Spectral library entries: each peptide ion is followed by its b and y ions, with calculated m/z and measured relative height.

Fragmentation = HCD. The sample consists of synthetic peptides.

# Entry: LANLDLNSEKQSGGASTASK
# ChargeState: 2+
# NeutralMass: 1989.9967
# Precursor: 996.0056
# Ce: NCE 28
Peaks
(234.14 : 250) "y2"
(299.17 : 500) "b3"
(493.26 : 250) "y5"
(527.28 : 500) "b5"
(678.34 : 250) "y8"
(732.87 : 500) "y15++"
(765.37 : 500) "y9"
(846.92 : 500) "y17++"
(893.43 : 500) "y10"
(903.95 : 999) "y18++"
(939.46 : 250) "y19++"
(1021.53 : 500) "y11"
(1237.60 : 500) "y13"
(1351.64 : 500) "y14"

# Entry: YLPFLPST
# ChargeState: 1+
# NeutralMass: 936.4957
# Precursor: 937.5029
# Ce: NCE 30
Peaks
(207.10 : 70) "y2"
(277.15 : 210) "b2"
(304.15 : 999) "y3"
(374.21 : 180) "b3"
(417.23 : 260) "y4"
(521.28 : 599) "b4"
(634.36 : 180) "b5"
(661.36 : 190) "y6"

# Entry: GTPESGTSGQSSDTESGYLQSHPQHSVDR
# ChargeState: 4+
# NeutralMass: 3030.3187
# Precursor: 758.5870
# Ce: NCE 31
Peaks
(159.08 : 110) "b2"
(175.12 : 230) "y1"
(385.17 : 40) "b4"
(419.71 : 100) "y7++"
(472.20 : 120) "b5"
(476.25 : 120) "y4"
(531.76 : 90) "y9++"
(595.79 : 150) "y10++"
(613.31 : 110) "y5"
(614.29 : 40) "y16+++"
(630.27 : 30) "b7"
(652.33 : 310) "y11++"
(733.86 : 220) "y12++"
(741.36 : 140) "y6"
(762.37 : 559) "y13++"
(805.89 : 999) "y14++"
(838.42 : 869) "y7"
(870.41 : 350) "y15++"
(902.39 : 50) "b10"
(920.93 : 260) "y16++"
(975.48 : 150) "y8"
(978.45 : 240) "y17++"
(1021.96 : 210) "y18++"
(1062.51 : 160) "y9"
(1065.48 : 150) "y19++"
(1190.57 : 90) "y10"

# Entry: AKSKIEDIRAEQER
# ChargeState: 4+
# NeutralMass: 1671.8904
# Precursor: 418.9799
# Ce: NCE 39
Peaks
(175.12 : 200) "y1"
(200.14 : 60) "b2"
(258.14 : 20) "b7+++"
(304.16 : 20) "y2"
(394.70 : 50) "y6++"
(415.27 : 20) "b4"
(432.22 : 80) "y3"
(451.25 : 999) "y7++"
(457.25 : 20) "b12+++"
(508.76 : 160) "y8++"
(561.26 : 30) "y4"
(573.28 : 250) "y9++"
(629.82 : 320) "y10++"
(632.30 : 150) "y5"
(685.38 : 30) "b12++"
(693.87 : 50) "y11++"
(737.39 : 120) "y12++"

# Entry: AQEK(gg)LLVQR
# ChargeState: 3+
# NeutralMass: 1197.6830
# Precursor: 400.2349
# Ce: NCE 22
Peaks
(175.12 : 50) "y1"
(200.10 : 170) "b2"
(201.63 : 70) "y3++"
(258.17 : 70) "y4++"
(286.15 : 60) "b4++"
(303.18 : 290) "y2"
(314.71 : 10) "y5++"
(329.15 : 50) "b3"
(342.69 : 80) "b5++"
(399.23 : 60) "b6++"
(402.25 : 999) "y3"
(435.78 : 50) "y6++"
(448.76 : 10) "b7++"
(500.30 : 110) "y7++"
(515.33 : 509) "y4"
(564.33 : 10) "y8++"
(571.28 : 90) "b4"
(628.41 : 110) "y5"
(684.37 : 280) "b5"
(797.45 : 70) "b6"

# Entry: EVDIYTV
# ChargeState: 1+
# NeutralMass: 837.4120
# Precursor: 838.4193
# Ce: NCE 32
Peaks
(219.13 : 120) "y2"
(229.12 : 240) "b2"
(344.15 : 999) "b3"
(382.20 : 40) "y3"
(457.23 : 190) "b4"
(620.29 : 30) "b5"
(721.34 : 30) "b6"

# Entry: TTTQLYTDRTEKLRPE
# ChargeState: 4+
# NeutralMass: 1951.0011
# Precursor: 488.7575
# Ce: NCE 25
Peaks
(148.06 : 20) "y1"
(203.10 : 270) "b2"
(245.11 : 10) "y2"
(257.65 : 10) "y4++"
(321.70 : 20) "y5++"
(343.53 : 40) "y8+++"
(401.21 : 10) "y3"
(415.56 : 40) "y10+++"
(432.21 : 30) "b4"
(469.91 : 80) "y11+++"
(507.61 : 80) "y12+++"
(514.30 : 40) "y4"
(514.80 : 50) "y8++"
(545.29 : 80) "b5"
(550.29 : 100) "y13+++"
(572.31 : 110) "y9++"
(583.98 : 999) "y14+++"
(617.66 : 280) "y15+++"
(622.83 : 370) "y10++"
(704.36 : 270) "y11++"
(760.91 : 280) "y12++"
(824.94 : 50) "y13++"

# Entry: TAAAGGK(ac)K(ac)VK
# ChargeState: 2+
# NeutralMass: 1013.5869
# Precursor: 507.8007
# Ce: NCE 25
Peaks
(147.11 : 120) "y1"
(173.09 : 679) "b2"
(244.13 : 619) "b3"
(246.18 : 40) "y2"
(315.17 : 280) "b4"
(350.72 : 100) "y6++"
(372.19 : 50) "b5"
(386.24 : 120) "y7++"
(416.29 : 50) "y3"
(421.76 : 689) "y8++"
(457.28 : 90) "y9++"
(586.39 : 40) "y4"
(599.31 : 20) "b7"
(643.41 : 190) "y5"
(700.44 : 999) "y6"
(769.42 : 20) "b8"
(771.47 : 679) "y7"
(842.51 : 839) "y8"
(868.49 : 70) "b9"
(913.55 : 30) "y9"

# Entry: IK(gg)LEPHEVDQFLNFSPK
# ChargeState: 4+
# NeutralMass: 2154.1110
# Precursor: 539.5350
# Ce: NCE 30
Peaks
(147.11 : 60) "y1"
(244.17 : 370) "y2"
(296.66 : 20) "y5++"
(331.20 : 160) "y3"
(353.20 : 30) "y6++"
(356.23 : 90) "b2"
(416.74 : 30) "b6++"
(426.73 : 20) "y7++"
(469.31 : 30) "b3"
(478.27 : 160) "y4"
(481.26 : 120) "b7++"
(530.79 : 140) "b8++"
(588.31 : 480) "b9++"
(592.31 : 869) "y5"
(597.81 : 70) "y10++"
(598.36 : 90) "b4"
(652.34 : 999) "b10++"
(670.34 : 20) "b16+++"
(705.39 : 340) "y6"
(725.87 : 320) "b11++"
(782.41 : 20) "b12++"
(832.47 : 20) "b6"
(852.46 : 50) "y7"
(961.51 : 20) "b7"
(1060.58 : 10) "b8"
(1175.61 : 30) "b9"
(1303.66 : 20) "b10"

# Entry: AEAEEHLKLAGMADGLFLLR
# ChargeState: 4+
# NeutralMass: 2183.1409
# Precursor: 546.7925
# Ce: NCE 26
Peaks
(175.12 : 60) "y1"
(201.09 : 150) "b2"
(201.15 : 20) "y3++"
(272.12 : 20) "b3"
(274.68 : 200) "y4++"
(288.20 : 220) "y2"
(331.22 : 20) "y5++"
(401.29 : 480) "y3"
(489.57 : 30) "b14+++"
(508.58 : 40) "b15+++"
(546.79 : 80) "b10++"
(548.36 : 999) "y4"
(640.82 : 70) "b12++"
(661.44 : 40) "y5"
(662.03 : 70) "y18+++"
(676.34 : 100) "b13++"
(718.46 : 70) "y6"
(733.85 : 60) "b14++"
(762.36 : 470) "b15++"
(780.35 : 50) "b7"
(818.90 : 160) "b16++"
(833.49 : 60) "y7"
(892.44 : 40) "b17++"
(904.53 : 30) "y8"
(1092.59 : 20) "y10"

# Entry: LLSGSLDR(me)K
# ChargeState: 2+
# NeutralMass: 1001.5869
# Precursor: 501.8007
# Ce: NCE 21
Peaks
(147.11 : 20) "y1"
(227.18 : 430) "b2"
(314.21 : 60) "b3"
(317.23 : 110) "y2"
(388.72 : 709) "y7++"
(432.26 : 40) "y3"
(445.26 : 230) "y8++"
(545.34 : 40) "y4"
(632.37 : 50) "y5"
(686.37 : 100) "b7"
(689.39 : 150) "y6"
(776.43 : 999) "y7"
(889.51 : 20) "y8"